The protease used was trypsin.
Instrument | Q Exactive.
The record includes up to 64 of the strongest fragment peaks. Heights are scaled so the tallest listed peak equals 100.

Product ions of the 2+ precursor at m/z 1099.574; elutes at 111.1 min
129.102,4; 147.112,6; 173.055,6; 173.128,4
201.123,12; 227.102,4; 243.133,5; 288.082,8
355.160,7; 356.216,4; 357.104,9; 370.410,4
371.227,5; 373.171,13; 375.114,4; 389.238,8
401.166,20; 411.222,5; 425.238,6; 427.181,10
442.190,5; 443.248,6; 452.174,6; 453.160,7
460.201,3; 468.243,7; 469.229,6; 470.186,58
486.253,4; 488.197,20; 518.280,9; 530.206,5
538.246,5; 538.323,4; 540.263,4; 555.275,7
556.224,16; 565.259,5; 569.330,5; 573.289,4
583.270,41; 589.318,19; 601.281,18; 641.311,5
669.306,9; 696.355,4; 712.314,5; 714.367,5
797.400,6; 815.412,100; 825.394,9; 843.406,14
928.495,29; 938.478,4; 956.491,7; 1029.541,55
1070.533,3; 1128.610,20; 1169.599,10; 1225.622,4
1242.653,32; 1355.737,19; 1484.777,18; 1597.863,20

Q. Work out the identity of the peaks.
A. y1 +K (147.112), y3 +EL (389.238), y4 +E (518.280), y5 +A (589.318), y7 +PE (815.412), y8 +L (928.495), y9 +T (1029.541), y10 +V (1128.610), y11 +N (1242.653), y12 +L (1355.737), y13 +E (1484.777), y14 +L (1597.863), b2 +DG (173.055), b3 +D (288.082), b4 +I (401.166), b5 +S (488.197), b6 +I (601.281), b7 +L (714.367), b8 +E (843.406), b9 +L (956.491), b10 +N (1070.533), b11 +V (1169.599), y1-H2O (129.102), y3-H2O (371.227), y7-H2O (797.400), y11-NH3 (1225.622), b5-H2O (470.186), b6-H2O (583.270), b7-H2O (696.355), b8-H2O (825.394), b9-H2O (938.478), a4 (373.171), a5 (460.201), a6 (573.289), int IS-CO (173.128), int IS (201.123), int PE (227.102), int LE (243.133), int ILE (356.216), int LPEA (411.222), int PEAE (427.181), int SILE (443.248), int PEAEE (556.224), int PEAEEL (669.306)

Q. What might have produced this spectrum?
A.
1. DGDISILELNVTLPEAEELK	99%